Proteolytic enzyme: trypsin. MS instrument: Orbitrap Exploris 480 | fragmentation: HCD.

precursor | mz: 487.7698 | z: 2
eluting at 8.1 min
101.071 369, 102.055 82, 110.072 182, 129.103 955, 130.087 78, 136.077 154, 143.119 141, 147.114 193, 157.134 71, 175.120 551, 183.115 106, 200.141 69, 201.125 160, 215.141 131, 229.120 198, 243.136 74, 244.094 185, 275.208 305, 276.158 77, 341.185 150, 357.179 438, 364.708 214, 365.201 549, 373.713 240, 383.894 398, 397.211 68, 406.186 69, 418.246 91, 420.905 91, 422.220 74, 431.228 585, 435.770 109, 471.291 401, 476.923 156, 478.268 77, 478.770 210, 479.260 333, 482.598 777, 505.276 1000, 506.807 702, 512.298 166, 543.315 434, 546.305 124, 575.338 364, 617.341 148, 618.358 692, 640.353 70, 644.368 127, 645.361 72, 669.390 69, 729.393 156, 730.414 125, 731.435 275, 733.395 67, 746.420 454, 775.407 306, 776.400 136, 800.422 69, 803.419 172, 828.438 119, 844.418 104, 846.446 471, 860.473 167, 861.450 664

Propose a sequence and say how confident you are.
* IDQISKDR, probability 99%

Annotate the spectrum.
immonium Q 101.071
y1 175.120
a2 201.125
b2 229.120
internal-DQ 244.094
b3 357.179
y6-18(2+) 364.708
y6-17(2+) 365.201
y6(2+) 373.713
y3 418.246
y7-18(2+) 422.220
y7(2+) 431.228
precursor-18(2+) 478.770
precursor-17(2+) 479.260
y4 505.276
y5 618.358
y6-17 729.393
y6 746.420
b7 800.422
y7-17 844.418
y7 861.450

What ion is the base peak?
Ion y4 is the peak at m/z 505.276: the last 4 residues (SKDR), charge 1+.

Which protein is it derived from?
Transcription termination/antitermination protein NusA (nusA, A0A4P6HLR2, Solidesulfovibrio carbinolicus), residues 8 to 15.

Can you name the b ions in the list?
b2, b3 and b7.